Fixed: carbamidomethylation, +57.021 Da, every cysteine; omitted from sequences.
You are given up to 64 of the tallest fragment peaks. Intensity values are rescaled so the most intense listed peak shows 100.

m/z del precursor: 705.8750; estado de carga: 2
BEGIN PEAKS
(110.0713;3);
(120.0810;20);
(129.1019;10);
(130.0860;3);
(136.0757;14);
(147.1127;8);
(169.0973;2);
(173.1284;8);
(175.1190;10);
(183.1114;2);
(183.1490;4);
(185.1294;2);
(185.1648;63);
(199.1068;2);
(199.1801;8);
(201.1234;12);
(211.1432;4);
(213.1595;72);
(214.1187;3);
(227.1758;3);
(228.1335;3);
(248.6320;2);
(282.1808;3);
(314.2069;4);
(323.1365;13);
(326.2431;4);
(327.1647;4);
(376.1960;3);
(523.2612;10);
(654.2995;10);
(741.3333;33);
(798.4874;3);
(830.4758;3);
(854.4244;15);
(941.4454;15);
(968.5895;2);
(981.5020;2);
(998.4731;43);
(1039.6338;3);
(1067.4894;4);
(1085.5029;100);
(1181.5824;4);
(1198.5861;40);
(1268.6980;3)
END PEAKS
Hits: {"VLISGSLSMFSNR": "near certain"}
Modifications: none
Elemental formula: C61H103N17O19S
Mass error: +1.2 ppm
Bond coverage: 10 of 12
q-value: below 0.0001
Protein: Dolichyl-diphosphooligosaccharide--protein glycosyltransferase 48 kDa subunit (A0A3Q7EUP1)
Stretches of unproven order: V1-L2, S11-N12
Explained peaks:
120.0810	Imm-F
173.1284	int(IS-CO)
175.1190	y1
183.1114	int(IS-H2O)
185.1648	a2
199.1801	int(LI-CO)
201.1234	int(IS)
213.1595	b2
227.1758	int(LI)
314.2069	int(LIS)
326.2431	b3
376.1960	y3
523.2612	y4
654.2995	y5
741.3333	y6
854.4244	y7
941.4454	y8
998.4731	y9
1067.4894	y10-H2O
1085.5029	y10
1198.5861	y11

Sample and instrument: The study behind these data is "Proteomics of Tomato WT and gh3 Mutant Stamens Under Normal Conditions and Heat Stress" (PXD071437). Species: Solanum lycopersicum. Enzymatic digestion was performed using trypsin. Source instrument: Q Exactive.